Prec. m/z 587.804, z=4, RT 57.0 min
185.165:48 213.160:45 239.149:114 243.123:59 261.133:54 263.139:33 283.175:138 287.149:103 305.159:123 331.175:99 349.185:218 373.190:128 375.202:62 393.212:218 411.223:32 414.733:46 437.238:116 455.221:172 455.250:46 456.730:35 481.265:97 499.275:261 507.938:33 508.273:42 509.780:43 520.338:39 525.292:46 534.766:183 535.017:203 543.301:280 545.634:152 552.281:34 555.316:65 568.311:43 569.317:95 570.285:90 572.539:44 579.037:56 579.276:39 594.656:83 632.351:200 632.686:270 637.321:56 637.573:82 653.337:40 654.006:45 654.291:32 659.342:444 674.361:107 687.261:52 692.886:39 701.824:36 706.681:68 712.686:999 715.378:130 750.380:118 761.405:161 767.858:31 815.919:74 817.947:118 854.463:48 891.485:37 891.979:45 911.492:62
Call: VLC[Carbamidomethyl]PGC[Carbamidomethyl]KSVDTLLDKDSATRL (prob. 90%)
Molecular formula: C98H170N28O34S2 | Intensity explained: 34% | Bond coverage: 5 of 20 | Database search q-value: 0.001 | Protein match: Eukaryotic translation initiation factor 2 subunit beta (CHLRE_12g531550v5, A0A2K3D4U8) | Residues: 223-243 | Taxon: Chlamydomonas reinhardtii
Interpreted peaks: 185.165 [a2] | 213.160 [b2] | 373.190 [b3] | 509.780 [y9^2] | 534.766 [y19^4] | 535.017 [y19^4 isotope] | 659.342 [y18^3] | 674.361 [y12^2] | 712.686 [y19^3] | 715.378 [y13-NH3^2] | 750.380 [y20^3]

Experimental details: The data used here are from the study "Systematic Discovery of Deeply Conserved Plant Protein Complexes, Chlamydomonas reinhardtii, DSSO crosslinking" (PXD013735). Material from Chlamydomonas reinhardtii was analysed. Experimental condition: run type: fraction series; strain: UTEX 90; material: whole-cell native extract; treatment: DSSO crosslinking (0.5 mM, 1 hour); extract: size exclusion chromatography fraction of native extract; fraction: SEC fraction 15. The protease used was chymotrypsin. Acquisition: CID on Orbitrap Fusion Lumos.